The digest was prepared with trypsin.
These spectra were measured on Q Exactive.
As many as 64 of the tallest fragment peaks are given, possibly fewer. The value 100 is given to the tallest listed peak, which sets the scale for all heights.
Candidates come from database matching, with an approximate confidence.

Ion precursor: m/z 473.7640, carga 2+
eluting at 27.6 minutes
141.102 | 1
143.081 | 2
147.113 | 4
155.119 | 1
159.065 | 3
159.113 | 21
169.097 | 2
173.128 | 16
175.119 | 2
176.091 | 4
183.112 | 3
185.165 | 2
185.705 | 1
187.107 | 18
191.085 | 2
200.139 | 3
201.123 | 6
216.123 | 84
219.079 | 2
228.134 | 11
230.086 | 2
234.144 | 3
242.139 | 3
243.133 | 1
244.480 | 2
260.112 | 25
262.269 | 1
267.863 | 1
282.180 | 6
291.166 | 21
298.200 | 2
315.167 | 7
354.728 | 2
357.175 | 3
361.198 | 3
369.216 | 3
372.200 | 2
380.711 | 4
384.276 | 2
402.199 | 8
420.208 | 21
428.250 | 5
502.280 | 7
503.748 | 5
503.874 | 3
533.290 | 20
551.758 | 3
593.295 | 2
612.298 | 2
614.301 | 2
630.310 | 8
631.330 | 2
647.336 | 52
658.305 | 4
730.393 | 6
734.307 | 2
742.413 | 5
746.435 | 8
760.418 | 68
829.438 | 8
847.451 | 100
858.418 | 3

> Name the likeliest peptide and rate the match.
#1 VSLNIEGSK - very high

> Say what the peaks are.
147.11,y1
159.11,a2
169.10,b2-H2O
173.13,internal-SL-CO
183.11,internal-SL-H2O
187.11,b2
200.14,internal-LN-CO
201.12,internal-SL
228.13,internal-LN
234.14,y2
243.13,internal-IE
282.18,b3-H2O
291.17,y3
315.17,y6-H2O^2
357.18,internal-NIE
372.20,y7-NH3^2
380.71,y7^2
402.20,y4-H2O
420.21,y4
428.25,internal-SLNI
533.29,y5
630.31,y6-NH3
647.34,y6
742.41,y7-H2O
760.42,y7
829.44,y8-H2O
847.45,y8

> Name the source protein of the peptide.
Acetyl-CoA carboxylase 1 (ACC1, Q38970), residues 597 to 605; it is shared, with other genes numbering 8.

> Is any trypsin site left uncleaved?
Missed cleavages: none.

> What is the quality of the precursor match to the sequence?
The deviation from the calculated m/z of 473.7638 is +0.4 ppm.